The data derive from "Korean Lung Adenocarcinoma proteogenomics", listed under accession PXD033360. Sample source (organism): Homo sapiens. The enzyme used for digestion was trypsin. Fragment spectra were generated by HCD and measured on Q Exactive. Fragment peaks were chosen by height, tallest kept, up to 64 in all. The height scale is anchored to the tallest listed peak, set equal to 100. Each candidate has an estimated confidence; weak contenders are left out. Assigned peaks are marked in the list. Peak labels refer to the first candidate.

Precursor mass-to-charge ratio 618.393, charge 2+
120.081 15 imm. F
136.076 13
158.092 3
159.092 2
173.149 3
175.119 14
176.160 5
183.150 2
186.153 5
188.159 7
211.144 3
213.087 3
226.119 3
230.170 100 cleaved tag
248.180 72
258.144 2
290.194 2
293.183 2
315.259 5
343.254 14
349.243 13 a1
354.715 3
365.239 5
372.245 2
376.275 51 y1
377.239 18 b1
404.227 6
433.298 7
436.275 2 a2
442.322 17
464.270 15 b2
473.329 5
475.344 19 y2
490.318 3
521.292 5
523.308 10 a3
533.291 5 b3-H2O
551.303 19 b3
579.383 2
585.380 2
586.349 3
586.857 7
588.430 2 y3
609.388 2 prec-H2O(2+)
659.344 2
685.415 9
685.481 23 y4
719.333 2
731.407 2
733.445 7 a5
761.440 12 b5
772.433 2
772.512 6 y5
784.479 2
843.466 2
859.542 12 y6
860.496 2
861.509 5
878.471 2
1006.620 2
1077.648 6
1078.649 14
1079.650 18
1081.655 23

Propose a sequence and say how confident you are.
1) [TMT6plex]-FSSPIVK[TMT6plex] (confidence 99%)